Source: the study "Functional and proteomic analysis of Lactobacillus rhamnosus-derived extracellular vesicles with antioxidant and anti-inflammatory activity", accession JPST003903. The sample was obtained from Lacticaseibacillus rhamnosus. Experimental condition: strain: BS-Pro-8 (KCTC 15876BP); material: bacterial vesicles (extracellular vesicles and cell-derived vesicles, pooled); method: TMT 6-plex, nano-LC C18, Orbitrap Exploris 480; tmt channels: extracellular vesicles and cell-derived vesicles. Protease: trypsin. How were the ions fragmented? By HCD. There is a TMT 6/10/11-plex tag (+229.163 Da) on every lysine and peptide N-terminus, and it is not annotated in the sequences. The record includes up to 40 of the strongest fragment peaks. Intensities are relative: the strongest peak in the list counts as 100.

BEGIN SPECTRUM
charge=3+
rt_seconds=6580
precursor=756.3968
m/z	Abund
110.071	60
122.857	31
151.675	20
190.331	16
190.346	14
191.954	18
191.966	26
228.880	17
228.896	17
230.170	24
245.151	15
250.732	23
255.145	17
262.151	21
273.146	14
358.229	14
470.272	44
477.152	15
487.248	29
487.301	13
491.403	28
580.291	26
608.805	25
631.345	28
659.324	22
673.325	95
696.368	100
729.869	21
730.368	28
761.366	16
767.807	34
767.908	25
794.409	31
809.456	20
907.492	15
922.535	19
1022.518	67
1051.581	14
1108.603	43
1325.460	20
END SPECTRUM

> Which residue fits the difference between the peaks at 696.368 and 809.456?
Delta = 113.088; match: leucine or isoleucine (L/I) (residue mass 113.084).

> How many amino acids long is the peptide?
Number of residues: 18.

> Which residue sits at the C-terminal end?
R = arginine.

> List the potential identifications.
QMAAYLDHGELIPEPTPR, probability 99%

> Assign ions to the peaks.
Imm-H at 110.071; intact tag at 230.170; y2-NH3 at 255.145; b1 at 358.229; y4 at 470.272; b8^2 at 580.291; b9^2 at 608.805; b4 at 631.345; b10^2 at 673.325; y6 at 696.368; b11^2 at 729.869; b11^2 isotope at 730.368; b5 at 794.409; y7 at 809.456; b6 at 907.492; y8 at 922.535; b7 at 1022.518; y9 at 1051.581; y10 at 1108.603

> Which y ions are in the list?
y4, y6, y7, y8, y9 and y10.